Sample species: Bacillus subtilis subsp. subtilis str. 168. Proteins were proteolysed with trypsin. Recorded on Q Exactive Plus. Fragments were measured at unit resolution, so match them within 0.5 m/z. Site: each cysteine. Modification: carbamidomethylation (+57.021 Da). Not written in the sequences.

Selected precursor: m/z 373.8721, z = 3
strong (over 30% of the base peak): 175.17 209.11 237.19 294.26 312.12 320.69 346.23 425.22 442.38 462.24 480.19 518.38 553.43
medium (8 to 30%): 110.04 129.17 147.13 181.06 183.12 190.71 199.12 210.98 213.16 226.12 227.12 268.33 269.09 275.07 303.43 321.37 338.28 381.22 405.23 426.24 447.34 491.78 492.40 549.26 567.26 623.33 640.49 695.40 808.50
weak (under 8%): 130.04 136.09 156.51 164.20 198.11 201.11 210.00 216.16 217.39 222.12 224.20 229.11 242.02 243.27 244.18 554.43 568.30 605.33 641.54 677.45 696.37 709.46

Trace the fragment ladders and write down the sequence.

The precursor m/z of 373.8721 at charge 3+ translates to a neutral mass of 1118.594 Da.

y ladder, read from the C-terminal end, beginning with water plus a proton (19.018):
y1 175.17: +156.15 = R
y2 312.12: +136.95 = H
y3 425.22: +113.10 = L/I
y4 553.43: +128.21 = K/Q
y5 640.49: +87.06 = S
Delta mass, final y ion to intact peptide (MH+): 479.11 = a stretch that the mass alone does not identify

Reading the b ions from the N-terminus, with a proton (1.007) as the start:
b2 237.19: +236.18 = a mass that would fit H + V
b4 381.22: +144.03 = a mass that would fit G + S
b5 480.19: +98.97 = V
b6 567.26: +87.07 = S
b7 695.40: +128.14 = K/Q
b8 808.50: +113.10 = L/I
From the last b ion to the whole peptide (MH+, less water): 293.09 = a mass that would fit H + R

The steps fix [236.18][144.03]VS(K/Q)LHR, where a mass stands for residues that they leave open. L = Leu or Ile.

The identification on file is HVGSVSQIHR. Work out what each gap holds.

236.18 = HV (calculated 236.127)
144.03 = GS (calculated 144.053)
Its calculated mass is 1118.594 Da, and the precursor gives 1118.594.

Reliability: 99%
Explained peaks: 425.22 is y3, 312.12 is y2, 442.38 is y8^2, 294.26 is b3 or y2-H2O, 480.19 is b5, 175.17 is y1, 320.69 is y5^2, 553.43 is y4, 237.19 is b2, 209.11 is a2, 491.78 is y9^2, 695.40 is b7, 381.22 is b4, 640.49 is y5, 213.16 is y3^2, 426.24 is y3+i, 567.26 is b6, 808.50 is b8, 554.43 is y4+i, 568.30 is b6+i, 696.37 is b7+i, 641.54 is y5+i, 677.45 is b7-H2O